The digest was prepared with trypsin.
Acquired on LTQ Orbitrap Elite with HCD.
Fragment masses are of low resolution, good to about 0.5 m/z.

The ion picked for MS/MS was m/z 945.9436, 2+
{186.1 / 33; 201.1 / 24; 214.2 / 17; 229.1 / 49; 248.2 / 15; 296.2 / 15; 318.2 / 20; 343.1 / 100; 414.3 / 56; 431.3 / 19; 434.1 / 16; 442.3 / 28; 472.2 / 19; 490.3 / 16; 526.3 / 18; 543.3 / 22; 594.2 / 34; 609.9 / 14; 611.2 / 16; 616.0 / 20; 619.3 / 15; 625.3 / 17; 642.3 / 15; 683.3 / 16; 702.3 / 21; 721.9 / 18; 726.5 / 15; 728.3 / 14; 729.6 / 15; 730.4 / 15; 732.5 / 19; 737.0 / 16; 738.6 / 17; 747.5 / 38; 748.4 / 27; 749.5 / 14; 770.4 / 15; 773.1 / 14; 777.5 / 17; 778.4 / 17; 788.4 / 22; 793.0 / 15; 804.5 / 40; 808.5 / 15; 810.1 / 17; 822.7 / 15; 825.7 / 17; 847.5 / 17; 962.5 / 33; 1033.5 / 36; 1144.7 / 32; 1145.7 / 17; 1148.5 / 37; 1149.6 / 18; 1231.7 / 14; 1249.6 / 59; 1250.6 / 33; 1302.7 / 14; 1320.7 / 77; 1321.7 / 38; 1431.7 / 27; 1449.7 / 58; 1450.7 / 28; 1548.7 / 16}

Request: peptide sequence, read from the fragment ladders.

Precursor m/z 945.9436, charge 2+, neutral mass 1889.873 Da.

Start at 19.018 (water plus a proton) and follow the y series from the C-terminus:
y2 248.2: +229.2 = maybe D + N, or K/Q + T; order not shown
y4 490.3: +242.1 = maybe E + L/I, or K/Q + N; order not shown
y5 619.3: +129.0 = E
y6 748.4: +129.1 = E
y7 847.5: +99.1 = V
y8 962.5: +115.0 = D
y9 1033.5: +71.0 = A
y10 1148.5: +115.0 = D
y11 1249.6: +101.1 = T
y12 1320.7: +71.1 = A
y13 1449.7: +129.0 = E
y14 1548.7: +99.0 = V
Spacing between the final y ion and MH+: 342.2 = maybe R + W; order not shown

b ladder (N-terminus first), start = proton (1.007):
b2 229.1: +228.1 = maybe D + L/I, or E + V, or M + P, or N + N; order not shown
b3 343.1: +114.0 = N
b4 442.3: +99.2 = V
b6 642.3: +200.0 = maybe A + E, or C + P, or L/I + S, or T + V; order not shown

Result: <gap 228.1>NVEATDADVEE<gap 242.1><gap 229.2>, incomplete where a mass is shown.

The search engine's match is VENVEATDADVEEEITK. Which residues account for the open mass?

228.1 = VE (calculated 228.111)
242.1 = EI (calculated 242.127)
229.2 = TK (calculated 229.143)
Total: 1889.874 Da calculated, 1889.873 Da from the precursor.

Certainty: almost certain, 99%
What each peak is: 343.1: b3 | 1320.7: y12 | 1249.6: y11 | 1449.7: y13 | 414.3: a4 | 229.1: b2 | 1321.7: y12 isotope | 1148.5: y10 | 1033.5: y9 | 1250.6: y11 isotope | 962.5: y8 | 1450.7: y13 isotope | 442.3: b4 | 748.4: y6 | 1431.7: y13-H2O | 201.1: a2 | 543.3: a5 | 1149.6: y10 isotope | 847.5: y7 | 625.3: b6-NH3 | 490.3: y4 | 1548.7: y14 | 642.3: b6 | 730.4: y6-H2O | 619.3: y5 | 248.2: y2 | 749.5: y6 isotope | 1302.7: y12-H2O